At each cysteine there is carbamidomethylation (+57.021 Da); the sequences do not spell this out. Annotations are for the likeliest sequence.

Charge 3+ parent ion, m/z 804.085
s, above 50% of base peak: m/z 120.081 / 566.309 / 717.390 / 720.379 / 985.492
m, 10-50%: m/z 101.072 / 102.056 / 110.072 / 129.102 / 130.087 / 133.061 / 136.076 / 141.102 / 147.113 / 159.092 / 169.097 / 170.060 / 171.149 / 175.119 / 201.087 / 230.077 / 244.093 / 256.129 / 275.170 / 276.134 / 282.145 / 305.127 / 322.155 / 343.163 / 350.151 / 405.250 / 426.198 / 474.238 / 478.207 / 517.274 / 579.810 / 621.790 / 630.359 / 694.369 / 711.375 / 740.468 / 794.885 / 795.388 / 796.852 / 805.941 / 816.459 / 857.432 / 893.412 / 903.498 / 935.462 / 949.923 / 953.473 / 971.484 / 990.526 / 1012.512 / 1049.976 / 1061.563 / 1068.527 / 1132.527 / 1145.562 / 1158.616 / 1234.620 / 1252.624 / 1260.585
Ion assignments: {"101.07": "immonium Q", "120.08": "immonium F", "129.10": "y1-H2O", "130.09": "y1-NH3", "141.10": "a2", "147.11": "y1", "169.10": "b2", "256.13": "internal-SPA", "275.17": "y3", "282.15": "internal-SPP", "343.16": "internal-SPAS", "405.25": "internal-PPPL", "517.27": "y5", "579.81": "y12^2", "630.36": "y6", "711.38": "y15-H2O^2", "717.39": "y7", "720.38": "y15^2", "816.46": "y8", "903.50": "y9", "953.47": "b10-H2O", "971.48": "b10", "990.53": "y10", "1061.56": "y11", "1068.53": "b11", "1158.62": "y12", "1234.62": "b13-H2O", "1252.62": "b13"}
Assignment: APPPLSFSSSPPSPASSVSLNQGAK
Confidence: 99%
Alternatives: none
Chemical formula: C106H168N28O36
Explained intensity: 49%
Cleavages seen: 13 of 24
Protein: Sickle tail protein homolog (KIAA1217, Q5T5P2)
Location: 1887-1911
Stretches of unproven order: A1-P2, P3-S10, P12-S13, N21-Q22, G23-A24

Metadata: Material from Homo sapiens was analysed. Recorded for this sample: material: cell line; strain: KURAMOCHI. The digestion used trypsin. The peptide ions were fragmented by HCD.